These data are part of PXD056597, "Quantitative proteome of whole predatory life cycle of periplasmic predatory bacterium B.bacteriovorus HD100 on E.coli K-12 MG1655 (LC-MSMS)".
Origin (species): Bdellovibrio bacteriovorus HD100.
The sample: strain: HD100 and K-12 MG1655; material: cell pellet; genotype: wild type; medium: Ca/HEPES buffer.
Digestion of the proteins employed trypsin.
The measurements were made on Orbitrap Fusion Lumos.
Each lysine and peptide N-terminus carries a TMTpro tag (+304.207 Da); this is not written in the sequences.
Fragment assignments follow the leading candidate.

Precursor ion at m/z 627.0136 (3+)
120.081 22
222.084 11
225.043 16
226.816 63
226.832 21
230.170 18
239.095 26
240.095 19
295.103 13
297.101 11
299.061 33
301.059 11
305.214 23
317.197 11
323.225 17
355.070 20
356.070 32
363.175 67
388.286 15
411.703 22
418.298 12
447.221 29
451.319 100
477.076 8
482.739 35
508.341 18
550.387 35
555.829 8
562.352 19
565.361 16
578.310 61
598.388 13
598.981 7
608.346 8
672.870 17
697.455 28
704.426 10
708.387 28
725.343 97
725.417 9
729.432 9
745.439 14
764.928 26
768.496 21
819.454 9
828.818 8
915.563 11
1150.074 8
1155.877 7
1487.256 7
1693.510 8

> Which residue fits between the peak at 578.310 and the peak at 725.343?
The distance between the peaks is 147.033, which fits the residue mass of methionine (M) with oxidation, 147.035.

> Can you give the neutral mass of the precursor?
In daltons, 1878.019, from (m/z − 1.00728) × 3.

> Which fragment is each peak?
451.32 → y1 +K
550.39 → y2 +V
697.46 → y3 +F
768.50 → y4 +A
915.56 → y5 +F
578.31 → b3 +DSA
725.34 → b4 +M[Oxidation]
120.08 → immonium F
305.21 → cleaved tag

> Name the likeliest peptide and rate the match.
DSAM[Oxidation]PAAFAFVK, probability 0.99